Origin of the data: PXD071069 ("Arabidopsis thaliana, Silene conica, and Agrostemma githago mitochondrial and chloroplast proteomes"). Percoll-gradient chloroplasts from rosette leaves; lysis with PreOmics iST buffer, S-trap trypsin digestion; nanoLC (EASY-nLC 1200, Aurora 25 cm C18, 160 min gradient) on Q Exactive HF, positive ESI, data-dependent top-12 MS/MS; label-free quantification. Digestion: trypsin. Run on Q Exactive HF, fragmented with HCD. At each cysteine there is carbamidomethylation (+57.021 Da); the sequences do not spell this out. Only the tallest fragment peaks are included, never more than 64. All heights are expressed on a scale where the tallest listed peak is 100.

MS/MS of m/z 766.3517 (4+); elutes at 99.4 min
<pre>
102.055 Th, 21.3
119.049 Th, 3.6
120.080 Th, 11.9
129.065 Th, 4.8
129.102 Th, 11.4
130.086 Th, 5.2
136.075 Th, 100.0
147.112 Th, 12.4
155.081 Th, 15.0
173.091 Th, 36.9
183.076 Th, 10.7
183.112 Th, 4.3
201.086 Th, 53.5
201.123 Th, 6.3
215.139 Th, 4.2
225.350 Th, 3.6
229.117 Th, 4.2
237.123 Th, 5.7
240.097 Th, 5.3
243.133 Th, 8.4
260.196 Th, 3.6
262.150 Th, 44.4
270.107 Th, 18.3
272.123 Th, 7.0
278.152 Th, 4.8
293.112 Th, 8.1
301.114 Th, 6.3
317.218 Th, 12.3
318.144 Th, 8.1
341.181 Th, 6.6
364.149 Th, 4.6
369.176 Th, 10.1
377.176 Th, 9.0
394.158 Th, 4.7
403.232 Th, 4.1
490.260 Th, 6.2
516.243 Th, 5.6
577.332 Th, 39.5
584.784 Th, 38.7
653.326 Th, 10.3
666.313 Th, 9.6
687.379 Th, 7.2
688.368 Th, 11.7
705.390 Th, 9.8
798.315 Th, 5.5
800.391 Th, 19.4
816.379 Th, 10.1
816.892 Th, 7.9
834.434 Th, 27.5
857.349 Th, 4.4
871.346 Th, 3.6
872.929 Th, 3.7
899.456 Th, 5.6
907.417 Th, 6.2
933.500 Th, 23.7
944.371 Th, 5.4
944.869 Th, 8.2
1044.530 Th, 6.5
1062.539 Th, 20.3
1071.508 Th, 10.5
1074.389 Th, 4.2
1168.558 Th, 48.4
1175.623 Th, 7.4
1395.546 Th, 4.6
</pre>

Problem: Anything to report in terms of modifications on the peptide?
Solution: Modifications to report: none.

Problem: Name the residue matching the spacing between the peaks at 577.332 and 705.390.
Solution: The gap is 128.058, which matches glutamine (Q), residue mass 128.059.

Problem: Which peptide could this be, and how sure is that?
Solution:
- AEAGGDGEEEEKYETYEIEVEQPYGLK [90%]

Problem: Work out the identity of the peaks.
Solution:
m/z 102.06: immonium E
m/z 129.07: AG internal
m/z 129.10: y1-18
m/z 130.09: y1-17
m/z 136.08: immonium Y
m/z 147.11: y1
m/z 173.09: a2
m/z 183.08: b2-18
m/z 201.09: b2
m/z 201.12: EV-28 internal
m/z 215.14: EI-28 internal
m/z 229.12: EV internal
m/z 243.13: EI internal
m/z 260.20: y2
m/z 272.12: b3
m/z 293.11: YE internal
m/z 301.11: AGGD internal
m/z 317.22: y3
m/z 318.14: PYG internal
m/z 394.16: YET internal
m/z 577.33: y5
m/z 688.37: y6-17
m/z 705.39: y6
m/z 798.32: b15^2
m/z 834.43: y7
m/z 933.50: y8
m/z 944.37: b17^2
m/z 944.87: b17^2 M+1
m/z 1044.53: y9-18
m/z 1062.54: y9
m/z 1074.39: b11
m/z 1175.62: y10

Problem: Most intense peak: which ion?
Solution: Peak at m/z 136.075, assigned immonium Y: the immonium ion of tyrosine.

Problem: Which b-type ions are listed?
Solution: b2, b3, b11, b15 and b17.

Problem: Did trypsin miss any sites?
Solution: The peptide has 1, after K12.